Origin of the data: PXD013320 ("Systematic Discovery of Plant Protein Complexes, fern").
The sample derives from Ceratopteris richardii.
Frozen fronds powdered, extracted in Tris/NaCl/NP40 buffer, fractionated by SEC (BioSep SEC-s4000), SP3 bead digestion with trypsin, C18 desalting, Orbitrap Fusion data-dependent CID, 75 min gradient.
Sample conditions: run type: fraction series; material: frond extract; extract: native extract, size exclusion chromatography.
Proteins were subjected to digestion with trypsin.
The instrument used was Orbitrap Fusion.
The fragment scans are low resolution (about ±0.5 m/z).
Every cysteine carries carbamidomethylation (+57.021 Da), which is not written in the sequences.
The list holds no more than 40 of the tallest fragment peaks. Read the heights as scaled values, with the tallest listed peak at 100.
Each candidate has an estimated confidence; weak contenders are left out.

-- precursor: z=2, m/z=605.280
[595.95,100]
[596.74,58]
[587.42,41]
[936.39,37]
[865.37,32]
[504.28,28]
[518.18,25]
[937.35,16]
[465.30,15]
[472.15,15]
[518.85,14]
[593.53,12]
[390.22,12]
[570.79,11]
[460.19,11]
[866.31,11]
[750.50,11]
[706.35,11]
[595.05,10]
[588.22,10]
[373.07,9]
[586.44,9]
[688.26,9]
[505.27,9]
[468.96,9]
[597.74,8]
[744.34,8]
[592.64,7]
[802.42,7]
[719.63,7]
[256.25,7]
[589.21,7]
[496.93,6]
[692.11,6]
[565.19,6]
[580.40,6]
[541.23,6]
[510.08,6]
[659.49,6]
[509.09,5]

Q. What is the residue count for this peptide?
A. Its length is 12 residues.

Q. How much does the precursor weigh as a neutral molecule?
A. 1208.545 Da, calculated as (m/z − 1.00728) × 2.

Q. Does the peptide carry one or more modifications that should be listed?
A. Affirmative: oxidation on M6.

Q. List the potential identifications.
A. SSVADM[Oxidation]VNTGGR
Match probability: 0.99

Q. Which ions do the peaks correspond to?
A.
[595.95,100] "parent-H2O++"
[596.74,58] "unassigned"
[587.42,41] "unassigned"
[936.39,37] "y9"
[865.37,32] "y8"
[504.28,28] "y5"
[518.18,25] "y10++"
[937.35,16] "y9 isotope"
[465.30,15] "unassigned"
[472.15,15] "unassigned"
[518.85,14] "unassigned"
[593.53,12] "unassigned"
[390.22,12] "y4"
[570.79,11] "unassigned"
[460.19,11] "b5"
[866.31,11] "y8 isotope"
[750.50,11] "y7"
[706.35,11] "b7"
[595.05,10] "unassigned"
[588.22,10] "unassigned"
[373.07,9] "unassigned"
[586.44,9] "unassigned"
[688.26,9] "b7-H2O"
[505.27,9] "y5 isotope"
[468.96,9] "y9++"
[597.74,8] "unassigned"
[744.34,8] "unassigned"
[592.64,7] "unassigned"
[802.42,7] "b8-H2O"
[719.63,7] "unassigned"
[256.25,7] "b3-H2O"
[589.21,7] "unassigned"
[496.93,6] "unassigned"
[692.11,6] "unassigned"
[565.19,6] "unassigned"
[580.40,6] "unassigned"
[541.23,6] "unassigned"
[510.08,6] "unassigned"
[659.49,6] "unassigned"
[509.09,5] "unassigned"

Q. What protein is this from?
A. Cytosol aminopeptidase domain-containing protein (KP509_25G052500, A0A8T2RS95), residues 455 to 466.

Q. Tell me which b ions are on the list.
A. b5 and b7.